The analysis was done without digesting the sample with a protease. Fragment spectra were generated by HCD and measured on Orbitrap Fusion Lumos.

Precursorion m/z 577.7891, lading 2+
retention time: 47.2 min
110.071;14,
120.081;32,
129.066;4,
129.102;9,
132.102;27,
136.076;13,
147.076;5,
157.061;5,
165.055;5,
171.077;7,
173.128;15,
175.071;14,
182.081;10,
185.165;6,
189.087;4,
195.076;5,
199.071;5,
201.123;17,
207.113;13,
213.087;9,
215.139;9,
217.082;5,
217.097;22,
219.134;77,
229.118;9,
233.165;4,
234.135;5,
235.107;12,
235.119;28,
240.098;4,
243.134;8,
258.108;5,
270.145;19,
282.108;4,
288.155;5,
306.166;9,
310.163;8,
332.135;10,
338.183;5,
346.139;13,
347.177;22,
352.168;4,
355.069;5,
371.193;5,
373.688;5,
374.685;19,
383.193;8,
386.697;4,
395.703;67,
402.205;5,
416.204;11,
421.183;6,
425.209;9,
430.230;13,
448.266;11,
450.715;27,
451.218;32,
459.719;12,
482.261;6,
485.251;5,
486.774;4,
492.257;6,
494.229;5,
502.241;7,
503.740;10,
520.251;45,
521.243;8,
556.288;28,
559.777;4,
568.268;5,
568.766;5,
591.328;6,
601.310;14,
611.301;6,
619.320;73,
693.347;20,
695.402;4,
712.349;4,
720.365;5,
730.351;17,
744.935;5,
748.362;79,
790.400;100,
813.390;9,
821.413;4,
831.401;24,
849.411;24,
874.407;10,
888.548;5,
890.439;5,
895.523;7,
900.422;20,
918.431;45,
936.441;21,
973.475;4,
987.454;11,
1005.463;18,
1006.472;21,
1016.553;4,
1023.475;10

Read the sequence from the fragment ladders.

The precursor at m/z 577.7891, charge 2+, has a neutral mass of 1153.564 Da.

y ions read from the C-terminal end; the starting point is water plus a proton (19.018):
y1 132.102: +113.084 = L/I
y2 219.134: +87.032 = S
y3 306.166: +87.032 = S
End of the y ladder to MH+: 848.40 = residues not identified by this step

b ions in order from the N-terminus, measured from a proton (1.007):
b2 235.119: +234.112 = possibly A + Y, or F + S, or H + P (order not shown)
b ion 421.183: +186.064 = possibly W, or A + D, or E + G (order not shown)
b ion 520.251: +99.068 = V
b ion 619.320: +99.069 = V
b ion 748.362: +129.042 = E
b ion 849.411: +101.049 = T
b ion 936.441: +87.030 = S
b ion 1023.475: +87.034 = S
Remainder from the last b ion to MH+ minus water: 113.09 = L/I

From these steps alone: {234.112}{186.064}VVETSSL. Mass does not tell L from I, so L stands for either.

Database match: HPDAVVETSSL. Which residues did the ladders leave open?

Gap 234.112 -> HP (234.112)
Gap 186.064 -> DA (186.064)
Calculated mass 1153.562 Da; observed 1153.564 Da.

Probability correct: 99%
Annotation: 748.362 (b7); 219.134 (y2); 619.320 (b6); 520.251 (b5); 918.431 (b9-H2O); 235.119 (b2); 132.102 (y1); 849.411 (b8); 831.401 (b8-H2O); 936.441 (b9); 374.685 (b7++); 1005.463 (b10-H2O); 201.123 (y2-H2O); 730.351 (b7-H2O); 175.071 (internal SS); 601.310 (b6-H2O); 110.071 (imm H); 459.719 (b9-H2O++); 416.204 (b8-H2O++); 332.135 (b3-H2O); 1023.475 (b10); 425.209 (b8++); 213.087 (internal PD); 306.166 (y3); 229.118 (internal VE); 310.163 (b6++); 383.193 (internal PDAV); 171.077 (internal TS-H2O); 502.241 (b5-H2O); 421.183 (b4); 591.328 (a6); 482.261 (internal PDAVV); 611.301 (internal PDAVVE); 492.257 (a5); 157.061 (internal SS-H2O); 720.365 (a7); 288.155 (y3-H2O); 147.076 (internal SS-CO); 189.087 (internal TS); 821.413 (a8)
Apparently also in the isolation window: FSEPHARFY (2+, m/z 577.28): 182.081 (y1); 235.107 (b2); 485.251 (y3); 556.288 (y4); 693.347 (y5); 790.400 (y6); 1006.472 (y8)